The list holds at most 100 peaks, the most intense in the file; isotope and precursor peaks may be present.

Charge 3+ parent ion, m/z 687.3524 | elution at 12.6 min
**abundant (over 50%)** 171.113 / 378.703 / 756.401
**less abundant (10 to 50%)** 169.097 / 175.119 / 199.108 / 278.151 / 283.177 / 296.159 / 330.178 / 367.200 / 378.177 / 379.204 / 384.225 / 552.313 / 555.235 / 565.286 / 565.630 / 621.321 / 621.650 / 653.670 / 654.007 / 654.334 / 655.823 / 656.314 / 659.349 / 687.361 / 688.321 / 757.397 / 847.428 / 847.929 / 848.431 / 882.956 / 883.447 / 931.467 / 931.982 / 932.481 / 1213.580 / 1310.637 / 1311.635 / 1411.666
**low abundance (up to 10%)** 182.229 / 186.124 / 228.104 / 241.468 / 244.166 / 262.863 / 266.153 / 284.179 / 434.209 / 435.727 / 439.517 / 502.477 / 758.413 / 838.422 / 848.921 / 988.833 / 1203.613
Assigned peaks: 175.12 y1+ | 659.35 y6+ | 330.18 y6++ | 756.40 y7+ | 378.70 y7++ | 1213.58 y12+ | 1310.64 y13+ | 655.82 y13++ | 1411.67 y14+ | 847.43 y16++ | 882.96 y17++ | 931.47 y18++ | 621.32 y18+++ | 653.67 y19+++ | 199.11 b2+ | 296.16 b3+ | 367.20 b4+ | 838.42 y16-H2O++ | 278.15 b3-H2O+ | 848.92 b17-NH3++ | 171.11 a2+ | 169.10 int PA | 266.15 int PPA | 283.18 int PK(cam) | 384.23 int PK(cam)T | 552.31 int PAPK(cam)T | 284.18 int PK(cam) M+1 | 379.20 y7++ M+1 | 621.65 y18+++ M+1 | 654.01 y19+++ M+1 | 847.93 y16++ M+1 | 848.43 y16++ M+2 | 1311.64 y13+ M+1
Candidate: TPPAPK(cam)TPPSSGEPPKSGDR
Confidence: 40%
Lower-ranked matches: none
Precursor neutral mass: 2059.035 Da

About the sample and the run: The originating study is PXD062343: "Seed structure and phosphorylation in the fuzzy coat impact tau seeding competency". The specimen is from Homo sapiens. The study asks how tau filament core structure and phosphorylation of the disordered fuzzy coat affect tau seeding in primary neurons and mice. For the proteomics part, tau was phosphorylated in vitro with single kinases (CK1 delta, GSK3 beta, SAPK4) or a combination of all three. Excised gel bands were analysed by LC-MS/MS to map phosphorylation sites against untreated tau, with one run per treatment. Sample conditions: treatment: SAPK4 (MAPK13) kinase. The sample was digested using trypsin. MS instrument: Orbitrap Exploris 480 | fragmentation: HCD.